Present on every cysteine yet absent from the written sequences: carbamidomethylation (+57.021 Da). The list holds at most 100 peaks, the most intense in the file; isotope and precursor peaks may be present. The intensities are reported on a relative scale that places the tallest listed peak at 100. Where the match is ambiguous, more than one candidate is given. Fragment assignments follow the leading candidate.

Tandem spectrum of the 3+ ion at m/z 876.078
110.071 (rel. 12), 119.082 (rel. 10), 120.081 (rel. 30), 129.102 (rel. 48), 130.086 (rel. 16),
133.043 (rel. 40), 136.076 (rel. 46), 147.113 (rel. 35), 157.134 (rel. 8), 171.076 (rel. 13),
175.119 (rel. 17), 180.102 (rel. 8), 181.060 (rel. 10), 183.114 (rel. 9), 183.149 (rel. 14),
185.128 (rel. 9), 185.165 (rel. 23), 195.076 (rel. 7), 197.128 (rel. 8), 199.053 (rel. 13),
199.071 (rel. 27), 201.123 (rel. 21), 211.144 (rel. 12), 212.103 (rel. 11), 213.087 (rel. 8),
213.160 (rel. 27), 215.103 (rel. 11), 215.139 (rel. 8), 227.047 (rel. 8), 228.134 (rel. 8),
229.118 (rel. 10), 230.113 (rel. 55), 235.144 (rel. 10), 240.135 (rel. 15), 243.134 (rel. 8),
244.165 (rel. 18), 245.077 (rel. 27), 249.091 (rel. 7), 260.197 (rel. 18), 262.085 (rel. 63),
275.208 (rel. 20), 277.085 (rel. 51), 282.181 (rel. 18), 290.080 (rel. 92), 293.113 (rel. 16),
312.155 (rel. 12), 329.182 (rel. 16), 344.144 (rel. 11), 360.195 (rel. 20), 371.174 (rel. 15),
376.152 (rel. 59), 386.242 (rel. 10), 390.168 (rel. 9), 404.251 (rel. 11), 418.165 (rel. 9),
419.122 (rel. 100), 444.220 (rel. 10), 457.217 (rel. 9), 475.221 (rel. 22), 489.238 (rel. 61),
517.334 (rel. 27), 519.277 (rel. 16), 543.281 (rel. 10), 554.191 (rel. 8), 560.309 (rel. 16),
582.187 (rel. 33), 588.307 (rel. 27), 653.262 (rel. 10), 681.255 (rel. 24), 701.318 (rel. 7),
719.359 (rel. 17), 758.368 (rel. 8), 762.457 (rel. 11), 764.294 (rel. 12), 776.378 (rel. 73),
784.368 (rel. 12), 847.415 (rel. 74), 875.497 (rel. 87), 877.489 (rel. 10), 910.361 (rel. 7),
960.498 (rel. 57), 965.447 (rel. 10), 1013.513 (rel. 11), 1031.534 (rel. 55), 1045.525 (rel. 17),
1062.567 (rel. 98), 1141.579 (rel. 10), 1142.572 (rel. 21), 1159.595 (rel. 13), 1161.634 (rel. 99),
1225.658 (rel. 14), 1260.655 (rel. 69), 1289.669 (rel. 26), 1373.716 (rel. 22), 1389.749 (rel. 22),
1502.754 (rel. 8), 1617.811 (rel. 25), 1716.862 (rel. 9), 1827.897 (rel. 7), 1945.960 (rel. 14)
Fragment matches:
  129.10 y1-18
  130.09 y1-17
  133.04 a1
  136.08 immonium Y
  147.11 y1
  157.13 AL-28 internal
  183.11 VT-18 internal
  185.13 AL internal
  197.13 LT-18 internal
  201.12 VT internal
  212.10 TQ-18 internal
  215.10 VD internal
  215.14 LT internal
  228.13 QV internal
  230.11 TQ internal
  243.13 EL internal
  245.08 DE internal
  262.09 a2
  275.21 y2
  290.08 b2
  293.11 EY internal
  329.18 VTQ internal
  344.14 VDE internal
  386.24 y3-18
  404.25 y3
  419.12 b3
  519.28 y4
  554.19 a4
  582.19 b4
  653.26 a5
  681.26 b5
  719.36 y6
  758.37 y7-18
  764.29 b6-18
  776.38 y7
  847.42 y8
  910.36 b7
  960.50 y9
  1031.53 y10
  1141.58 y11-18
  1142.57 y11-17
  1159.60 y11
  1260.66 y12
  1373.72 y13
  1617.81 y15
  1716.86 y16
  1827.90 y17-17
  1945.96 y18
Best candidate: CEEYVTQVDELTQALAGAEDEKK, 0.99
Mods: only the fixed ones
Calculated monoisotopic mass: 2625.2116 Da
Explained intensity: 54%
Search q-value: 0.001
Observed mass: 2625.212 Da
Order taken from the database: C1-E2, T6-Q7, D9-E10, A18-E19

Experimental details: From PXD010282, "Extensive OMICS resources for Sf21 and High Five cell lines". The study covers Spodoptera frugiperda and Trichoplusia ni. Recorded for this sample: strain: Sf21; material: cells; extract: tryptic peptides, high pH reversed-phase prefractionated; method: MaxQuant Andromeda peak list, HCD FTMS. Digested with trypsin. Peaks come from MaxQuant's processed lists, in which most multiply charged fragments are given as 1+.